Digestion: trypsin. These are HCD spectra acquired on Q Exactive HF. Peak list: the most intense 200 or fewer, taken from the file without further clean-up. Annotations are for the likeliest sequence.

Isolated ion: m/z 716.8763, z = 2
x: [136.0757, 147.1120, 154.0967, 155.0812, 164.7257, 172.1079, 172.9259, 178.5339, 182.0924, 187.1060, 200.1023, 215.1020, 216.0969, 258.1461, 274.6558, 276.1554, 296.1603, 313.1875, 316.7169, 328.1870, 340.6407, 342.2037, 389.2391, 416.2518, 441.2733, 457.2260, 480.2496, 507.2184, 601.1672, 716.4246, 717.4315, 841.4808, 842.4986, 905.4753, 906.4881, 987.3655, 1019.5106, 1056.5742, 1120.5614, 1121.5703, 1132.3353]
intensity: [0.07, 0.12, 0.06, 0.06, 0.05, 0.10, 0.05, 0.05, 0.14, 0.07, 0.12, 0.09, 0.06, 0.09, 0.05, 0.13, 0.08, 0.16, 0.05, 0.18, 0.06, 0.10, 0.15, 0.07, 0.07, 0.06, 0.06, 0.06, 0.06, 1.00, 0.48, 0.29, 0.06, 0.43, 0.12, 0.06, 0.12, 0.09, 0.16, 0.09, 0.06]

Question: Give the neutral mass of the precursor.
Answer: It comes to 1431.738 Da, via (m/z − 1.00728) × 2.

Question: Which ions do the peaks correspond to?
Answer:
147.1120 → y(1) +K
480.2496 → y(4) +M[+15.9949]SV
905.4753 → y(8)
1019.5106 → y(9) +N
1120.5614 → y(10) +T
200.1023 → b(2) +QA
313.1875 → b(3) +I
416.2518 → y(4)-CH4SO
841.4808 → y(8)-CH4SO
182.0924 → b(2)-H2O
296.1603 → b(3)-NH3
172.1079 → a(2)
1121.5703 → y(10) 13C

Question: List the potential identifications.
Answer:
1. QAITNPNTIM[+15.9949]SVK | 99%

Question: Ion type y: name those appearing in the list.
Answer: y1, y4, y8, y9 and y10.

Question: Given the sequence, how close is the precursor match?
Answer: The theoretical value, m/z 716.8769, yields a relative error of -0.8 ppm.